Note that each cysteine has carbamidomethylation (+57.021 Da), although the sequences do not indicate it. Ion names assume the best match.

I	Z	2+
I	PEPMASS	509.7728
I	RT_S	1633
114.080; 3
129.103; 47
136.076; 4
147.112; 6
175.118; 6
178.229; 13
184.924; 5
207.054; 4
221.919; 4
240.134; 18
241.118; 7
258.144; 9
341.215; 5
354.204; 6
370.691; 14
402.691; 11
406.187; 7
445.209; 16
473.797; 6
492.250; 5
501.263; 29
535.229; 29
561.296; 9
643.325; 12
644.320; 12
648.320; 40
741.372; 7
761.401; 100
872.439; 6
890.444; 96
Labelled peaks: 175.118 is y1 +R; 406.187 is y3 +CA; 535.229 is y4 +E; 648.320 is y5 +I; 761.401 is y6 +L; 890.444 is y7 +E; 258.144 is b2 +KE; 872.439 is y7-H2O; 240.134 is b2-H2O; 241.118 is b2-NH3; 354.204 is b3-NH3; 501.263 is precursor-NH3++
Peptide matches:
1. KELIECAR, probability 99%
PTMs: only the fixed ones | Elemental formula: C42H75N13O14S | Calculated monoisotopic mass: 1017.5277 Da | Explained intensity: 66% | Bond coverage: 6 of 7 | Protein: Talin-1 (Tln1, P26039) | Protein's organism: Mus musculus | Precursor neutral mass: 1017.531 Da | Stretches of unproven order: C6-A7

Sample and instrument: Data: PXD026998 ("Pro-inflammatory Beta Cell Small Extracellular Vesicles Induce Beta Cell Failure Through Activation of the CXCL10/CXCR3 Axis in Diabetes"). The sample was taken from Mus musculus. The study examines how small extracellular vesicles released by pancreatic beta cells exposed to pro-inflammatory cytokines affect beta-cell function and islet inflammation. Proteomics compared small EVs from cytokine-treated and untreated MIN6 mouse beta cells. Recorded for this sample: strain: MIN6; material: small extracellular vesicles from beta cells; treatment: pro-inflammatory cytokines. The digestion used trypsin. Spectra were recorded on Orbitrap Fusion Lumos using HCD fragmentation.